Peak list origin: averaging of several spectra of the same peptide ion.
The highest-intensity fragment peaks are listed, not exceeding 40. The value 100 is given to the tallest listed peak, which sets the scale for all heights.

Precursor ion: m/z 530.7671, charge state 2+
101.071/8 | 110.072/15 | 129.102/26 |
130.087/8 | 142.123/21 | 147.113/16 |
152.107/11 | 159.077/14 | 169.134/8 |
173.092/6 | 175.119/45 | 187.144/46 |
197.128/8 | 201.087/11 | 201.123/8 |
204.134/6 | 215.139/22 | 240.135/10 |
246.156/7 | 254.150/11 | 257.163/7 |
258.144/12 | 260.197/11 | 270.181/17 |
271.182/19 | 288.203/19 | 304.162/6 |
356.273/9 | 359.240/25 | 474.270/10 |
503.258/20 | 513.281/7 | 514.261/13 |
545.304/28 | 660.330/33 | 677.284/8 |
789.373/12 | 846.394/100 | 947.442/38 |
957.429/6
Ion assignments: internal-TG = 159.077 | y_1+ = 175.119 | a_2+ = 187.144 | b_2-H2O+ = 197.128 | b_2+ = 215.139 | y_2+ = 246.156 | b_3-H2O+ = 254.150 | y_3+ = 359.240 | y_4+ = 474.270 | y_5+ = 545.304 | y_6+ = 660.330 | y_7+ = 789.373 | y_8+ = 846.394 | y_9+ = 947.442
Peptide matches:
1. LTGEDADIAR	0.99
Formula: C43H73N13O18 | Matched intensity: 56%

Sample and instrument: The biological material was derived from Escherichia coli. These are HCD spectra.